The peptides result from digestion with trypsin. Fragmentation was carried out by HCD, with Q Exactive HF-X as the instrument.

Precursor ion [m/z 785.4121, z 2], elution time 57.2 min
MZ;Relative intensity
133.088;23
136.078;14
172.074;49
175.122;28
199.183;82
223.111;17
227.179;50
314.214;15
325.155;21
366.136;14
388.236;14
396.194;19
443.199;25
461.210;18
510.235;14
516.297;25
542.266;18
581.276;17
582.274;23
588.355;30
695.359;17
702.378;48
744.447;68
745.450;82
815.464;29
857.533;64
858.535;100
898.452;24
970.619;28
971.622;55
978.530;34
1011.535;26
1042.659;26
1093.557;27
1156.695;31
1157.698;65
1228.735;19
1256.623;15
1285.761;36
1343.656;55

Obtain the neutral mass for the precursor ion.
From (m/z − 1.00728) × 2 we get 1568.810 Da.

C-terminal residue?
R, that is, arginine.

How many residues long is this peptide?
Residue count: 12.

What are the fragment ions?
175.122 = y1 +R, 516.297 = y4 +NQV, 702.378 = y5 +W, 815.464 = y6 +L, 978.530 = y7 +Y, 1093.557 = y8 +D, 1256.623 = y9 +Y, 1343.656 = y10 +S, 227.179 = b2 +IL, 314.214 = b3 +S, 199.183 = a2, 366.136 = int SYD, 136.078 = imm(Y)

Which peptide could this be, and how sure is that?
ILSYDYLWNQVR (90%)
Probably co-isolated: GNLGANAILGVSIAAAR, charge 2, m/z 784.46; its peaks: 172.074 = b2, 388.236 = y4, 588.355 = y6, 744.447 = y8, 857.533 = y9, 970.619 = y10